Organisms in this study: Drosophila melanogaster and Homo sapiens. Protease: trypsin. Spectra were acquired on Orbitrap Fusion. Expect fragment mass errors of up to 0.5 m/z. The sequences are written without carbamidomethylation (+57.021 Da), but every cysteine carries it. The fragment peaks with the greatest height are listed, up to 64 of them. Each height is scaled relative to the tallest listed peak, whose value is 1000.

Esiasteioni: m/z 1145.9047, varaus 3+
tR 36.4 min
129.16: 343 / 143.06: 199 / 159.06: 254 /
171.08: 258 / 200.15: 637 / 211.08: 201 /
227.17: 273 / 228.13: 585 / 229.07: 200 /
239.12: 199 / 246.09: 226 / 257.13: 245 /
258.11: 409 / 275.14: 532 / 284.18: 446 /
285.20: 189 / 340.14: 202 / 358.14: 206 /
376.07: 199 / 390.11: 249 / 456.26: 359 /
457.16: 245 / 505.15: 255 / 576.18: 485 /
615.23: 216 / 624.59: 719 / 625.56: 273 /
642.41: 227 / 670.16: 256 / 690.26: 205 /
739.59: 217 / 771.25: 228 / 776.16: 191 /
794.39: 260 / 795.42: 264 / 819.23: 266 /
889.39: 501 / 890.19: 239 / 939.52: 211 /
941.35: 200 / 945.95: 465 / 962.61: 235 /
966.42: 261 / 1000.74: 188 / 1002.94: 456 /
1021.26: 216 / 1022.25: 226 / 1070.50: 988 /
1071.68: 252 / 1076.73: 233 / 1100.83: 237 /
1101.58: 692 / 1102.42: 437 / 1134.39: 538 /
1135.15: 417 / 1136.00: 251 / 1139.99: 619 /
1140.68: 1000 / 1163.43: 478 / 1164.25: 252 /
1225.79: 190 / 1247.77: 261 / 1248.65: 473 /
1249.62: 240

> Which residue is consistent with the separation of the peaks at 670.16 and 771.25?
gap=101.09; residue=threonine (T); residue mass=101.05

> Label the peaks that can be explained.
200.15 is a2 | 1139.99 is p-H2O^3+ | 228.13 is b2 | 1134.39 is y20^2+ | 275.14 is y2 | 889.39 is b16^2+ or y24^3+ | 576.18 is y5 | 945.95 is b17^2+ | 1002.94 is b18^2+ | 819.23 is y8 | 966.42 is y9 | 670.16 is b6 | 505.15 is y4 | 159.06 is W immonium | 390.11 is y3 | 257.13 is y2-H2O | 1076.73 is y19^2+ | 771.25 is b7 | 1021.26 is y28^3+ | 358.14 is b3-NH3 | 211.08 is b2-NH3 | 941.35 is b9

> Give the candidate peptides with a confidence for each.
{"NIFTGHTAVVEDVAWHLLHESLFGSVADDQK": 0.98}

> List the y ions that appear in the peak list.
y2, y3, y4, y5, y8, y9, y19, y20 and y28.

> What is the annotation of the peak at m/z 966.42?
What appears at m/z 966.42 is y9, namely the last 9 residues (FGSVADDQK), charge 1+.